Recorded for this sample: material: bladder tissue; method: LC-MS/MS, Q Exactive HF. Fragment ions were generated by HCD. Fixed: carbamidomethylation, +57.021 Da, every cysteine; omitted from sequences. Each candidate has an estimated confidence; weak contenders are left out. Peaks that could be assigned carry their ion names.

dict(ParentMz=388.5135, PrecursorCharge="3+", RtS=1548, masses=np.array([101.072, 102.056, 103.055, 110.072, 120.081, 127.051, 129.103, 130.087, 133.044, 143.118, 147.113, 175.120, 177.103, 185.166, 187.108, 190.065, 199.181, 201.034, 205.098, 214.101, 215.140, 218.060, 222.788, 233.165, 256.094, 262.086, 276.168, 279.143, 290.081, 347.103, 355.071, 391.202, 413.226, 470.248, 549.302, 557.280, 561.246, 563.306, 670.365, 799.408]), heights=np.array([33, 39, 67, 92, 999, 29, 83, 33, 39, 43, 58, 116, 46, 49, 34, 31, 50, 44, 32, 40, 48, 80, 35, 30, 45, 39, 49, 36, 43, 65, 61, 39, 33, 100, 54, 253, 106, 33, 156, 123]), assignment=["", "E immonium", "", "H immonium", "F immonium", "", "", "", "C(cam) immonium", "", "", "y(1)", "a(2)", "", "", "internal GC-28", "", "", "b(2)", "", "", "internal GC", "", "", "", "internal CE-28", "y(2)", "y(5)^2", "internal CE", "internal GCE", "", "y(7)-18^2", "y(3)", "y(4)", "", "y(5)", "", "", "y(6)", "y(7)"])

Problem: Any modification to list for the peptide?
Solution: No, none.

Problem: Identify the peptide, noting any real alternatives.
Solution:
1. FGCELSGHTR (prob. 0.99)

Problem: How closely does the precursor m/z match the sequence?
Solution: The error is -0.2 ppm, given a calculated m/z of 388.5136.

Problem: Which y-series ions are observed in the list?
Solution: y1, y2, y3, y4, y5, y6 and y7.